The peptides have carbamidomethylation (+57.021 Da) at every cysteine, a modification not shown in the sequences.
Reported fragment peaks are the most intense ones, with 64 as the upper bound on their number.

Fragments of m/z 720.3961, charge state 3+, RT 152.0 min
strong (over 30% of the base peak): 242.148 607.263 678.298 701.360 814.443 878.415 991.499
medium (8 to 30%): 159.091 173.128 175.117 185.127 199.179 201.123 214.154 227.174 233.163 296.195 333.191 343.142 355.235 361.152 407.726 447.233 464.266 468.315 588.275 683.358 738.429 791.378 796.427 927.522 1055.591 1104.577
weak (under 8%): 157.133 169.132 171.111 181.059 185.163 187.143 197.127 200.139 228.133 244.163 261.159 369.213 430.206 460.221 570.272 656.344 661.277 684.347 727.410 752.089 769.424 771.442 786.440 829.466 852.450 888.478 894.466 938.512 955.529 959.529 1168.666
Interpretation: LSCVQLLLQLISIACNWK
Confidence in the match: confident, 99%
Precursor mass error: +1.0 ppm; Matched intensity: 76%; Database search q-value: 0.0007; Protein match: DDB1- and CUL4-associated factor 1 (Dcaf1, Q80TR8); Precursor neutral mass: 2158.166 Da
Fragment assignments:
ion	m/z
internal-IA-CO	157.13
imm(W)	159.09
a2	173.13
internal-IA	185.13
internal-LL-CO	199.18
internal-VQ-CO	200.14
b2	201.12
internal-QL-CO	214.15
internal-LL	227.17
internal-VQ	228.13
internal-QL	242.15
y2	333.19
b3-H2O	343.14
b3	361.15
y3-NH3	430.21
y3	447.23
b4	460.22
internal-QLLL	468.32
b5-H2O	570.27
b5	588.28
y4	607.26
y5-NH3	661.28
y5	678.30
b6-H2O	683.36
b6	701.36
y13++	786.44
y6	791.38
b7-H2O	796.43
b7	814.44
y7	878.42
b8	927.52
y8	991.50
b9	1055.59
y9	1104.58
b10	1168.67

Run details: Sample from Mus musculus. Recorded for this sample: strain: Neuro2a; material: cells; genotype: Pdzd8-V5-TurboID knock-in; treatment: biotin; dose: 50 µM; time: 30 min; medium: DMEM complete; extract: streptavidin-enriched biotinylated peptides. Enzyme used for proteolysis: trypsin. The peptides were measured on Q Exactive.